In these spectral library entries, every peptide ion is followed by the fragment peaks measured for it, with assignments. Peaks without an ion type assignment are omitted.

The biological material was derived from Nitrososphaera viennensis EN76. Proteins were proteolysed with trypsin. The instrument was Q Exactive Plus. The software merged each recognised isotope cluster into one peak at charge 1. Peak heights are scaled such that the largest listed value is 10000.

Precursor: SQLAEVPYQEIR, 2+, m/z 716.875
805.419, 10000 = y6;
216.098, 8716 = b2;
1104.570, 3418 = y9;
1033.528, 2805 = y8;
904.491, 2695 = y7;
329.181, 2690 = b3;
1217.656, 2450 = y10;
288.202, 1052 = y2;
400.219, 876 = b4;
314.169, 714 = internal LAE;
175.119, 537 = y1;
136.076, 384 = immonium Y;
199.070, 354 = b2-17;
529.259, 352 = b5;
185.129, 340 = internal LA;
389.181, 261 = internal PYQ;
197.128, 206 = internal VP;
229.119, 186 = internal EV;
102.055, 175 = immonium E;
198.087, 163 = b2-18;
788.405, 147 = y6-17;
311.171, 146 = b3-18;
188.104, 145 = a2;
242.148, 145 = internal QL;
201.087, 143 = internal AE;
201.125, 134 = internal EV-28
Confidence in the match: high, 99%

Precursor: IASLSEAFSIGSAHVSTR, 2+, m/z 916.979
814.417, 10000 = y8;
1161.598, 8943 = y11;
1014.533, 8300 = y10;
1232.641, 6640 = y12;
1448.712, 6477 = y14;
272.160, 3681 = b3;
927.500, 3656 = y9;
254.150, 3476 = b3-18;
363.198, 3174 = y3;
175.119, 2801 = y1;
1361.683, 2727 = y13;
185.128, 2338 = b2;
670.365, 1507 = y6;
462.267, 1435 = y4;
757.397, 1260 = y7;
599.325, 1198 = y5;
288.119, 885 = internal SEA;
201.123, 869 = internal SL;
173.128, 863 = internal SL-28;
157.134, 840 = a2;
367.233, 737 = b4-18;
583.309, 652 = b6-18;
401.203, 558 = internal LSEA;
276.168, 468 = y2;
654.341, 364 = b7-18;
672.353, 272 = b7
Confidence in the match: high, 99%

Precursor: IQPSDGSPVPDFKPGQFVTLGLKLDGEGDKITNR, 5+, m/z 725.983
2258.212, 10000 = y21;
2745.459, 9399 = y25;
3384.751, 3894 = y32;
444.172, 3066 = internal PSDGS;
2941.585, 2008 = y27;
488.250, 1747 = internal PDFK;
300.119, 1630 = internal PSD;
1515.817, 1594 = y14;
2533.379, 1448 = y23;
1729.947, 1394 = y16;
989.504, 1331 = y9;
1104.536, 972 = y10;
276.172, 923 = internal FK;
631.388, 886 = y5;
360.155, 850 = internal PDF;
1217.613, 623 = y11;
803.437, 570 = y7;
283.140, 547 = internal PGQ;
988.539, 481 = y18(2+);
677.752, 469 = y32(5+);
541.223, 426 = internal PSDGSP;
1373.237, 408 = y25(2+);
3287.699, 313 = y31;
402.221, 297 = y7(2+);
495.256, 284 = y9(2+);
347.120, 262 = internal SDGS;
282.108, 258 = internal PSD-18;
260.087, 257 = internal SDG;
685.311, 228 = b7;
503.294, 224 = y4;
357.141, 209 = internal PSDG;
529.278, 201 = internal PGQFV;
609.306, 161 = y11(2+);
915.009, 131 = y17(2+)
Confidence in the match: high, 99%